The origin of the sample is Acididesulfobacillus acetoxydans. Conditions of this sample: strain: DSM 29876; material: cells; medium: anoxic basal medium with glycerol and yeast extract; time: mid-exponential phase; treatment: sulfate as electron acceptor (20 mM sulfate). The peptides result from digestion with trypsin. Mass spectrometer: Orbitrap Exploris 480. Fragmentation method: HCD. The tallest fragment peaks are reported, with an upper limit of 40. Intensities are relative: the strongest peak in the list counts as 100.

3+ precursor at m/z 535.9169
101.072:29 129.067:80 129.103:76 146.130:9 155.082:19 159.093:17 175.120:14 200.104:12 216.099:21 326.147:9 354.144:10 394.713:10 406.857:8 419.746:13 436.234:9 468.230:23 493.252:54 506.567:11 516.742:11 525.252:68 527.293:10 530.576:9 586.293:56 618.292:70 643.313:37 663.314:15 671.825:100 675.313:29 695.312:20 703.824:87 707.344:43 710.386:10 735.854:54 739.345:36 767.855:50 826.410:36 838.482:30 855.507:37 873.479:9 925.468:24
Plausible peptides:
* AGAGNWNM[Oxidation]NGTQGRR: 99%
Formula: C63H100N26O22S
Calculated mass: 1604.7226 Da
Mass error: +3.9 ppm
Share of listed intensity explained: 72%
Backbone bonds with an ion: 9 of 14
Protein match: CRISPR type III-associated RAMP protein Cmr6 (DEACI_0428, A0A8S0X0X0)
Protein positions: 110-124
Labelled peaks: 101.072 = a2, 129.067 = b2, 159.093 = Imm-W, 175.120 = y1, 200.104 = b3, 354.144 = b5-NH3, 394.713 = y7^2, 468.230 = y8^2, 493.252 = y9-CH4SO^2, 516.742 = y9-NH3^2, 525.252 = y9^2, 586.293 = y10-CH4SO^2, 618.292 = y10^2, 643.313 = y11-CH4SO^2, 671.825 = y12-CH4SO^2, 675.313 = y11^2, 695.312 = y12-NH3^2, 703.824 = y12^2, 707.344 = y13-CH4SO^2, 735.854 = y14-CH4SO^2, 739.345 = y13^2, 767.855 = y14^2